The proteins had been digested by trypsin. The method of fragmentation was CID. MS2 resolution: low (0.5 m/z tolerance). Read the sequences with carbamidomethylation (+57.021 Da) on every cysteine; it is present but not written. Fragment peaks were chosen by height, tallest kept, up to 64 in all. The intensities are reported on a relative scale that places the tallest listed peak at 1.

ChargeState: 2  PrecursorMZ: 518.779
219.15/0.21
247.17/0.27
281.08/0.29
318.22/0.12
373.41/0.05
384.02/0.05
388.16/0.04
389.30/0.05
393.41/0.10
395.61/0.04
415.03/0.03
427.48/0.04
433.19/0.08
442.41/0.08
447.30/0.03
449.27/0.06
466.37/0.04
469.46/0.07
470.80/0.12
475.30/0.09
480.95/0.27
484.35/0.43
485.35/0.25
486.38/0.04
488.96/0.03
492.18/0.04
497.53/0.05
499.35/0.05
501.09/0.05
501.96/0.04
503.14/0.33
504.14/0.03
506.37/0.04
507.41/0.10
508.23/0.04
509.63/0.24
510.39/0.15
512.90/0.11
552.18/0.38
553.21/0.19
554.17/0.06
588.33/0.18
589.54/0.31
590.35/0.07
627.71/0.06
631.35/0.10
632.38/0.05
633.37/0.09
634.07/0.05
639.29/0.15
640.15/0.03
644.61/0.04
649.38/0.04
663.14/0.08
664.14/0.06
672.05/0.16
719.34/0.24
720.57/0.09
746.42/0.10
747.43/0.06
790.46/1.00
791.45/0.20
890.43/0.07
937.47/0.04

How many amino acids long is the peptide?
Residues: 9.

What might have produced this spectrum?
- VFAMAELQK, almost certain

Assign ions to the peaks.
790.46 [y(7)], 247.17 [b(2)], 719.34 [y(6)], 509.63 [prec-18(2+)], 219.15 [a(2)], 791.45 [y(7) M+1], 588.33 [y(5)], 318.22 [b(3)], 631.35 [b(6)-18], 890.43 [b(8)], 449.27 [b(4)], 499.35 [y(4)-18], 632.38 [b(6)-18 M+1], 937.47 [y(8)], 388.16 [y(3)], 649.38 [b(6)]

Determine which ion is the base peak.
m/z 790.46 = y(7); the last 7 residues (AMAELQK), charge 1+.

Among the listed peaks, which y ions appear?
y3, y5, y6, y7 and y8.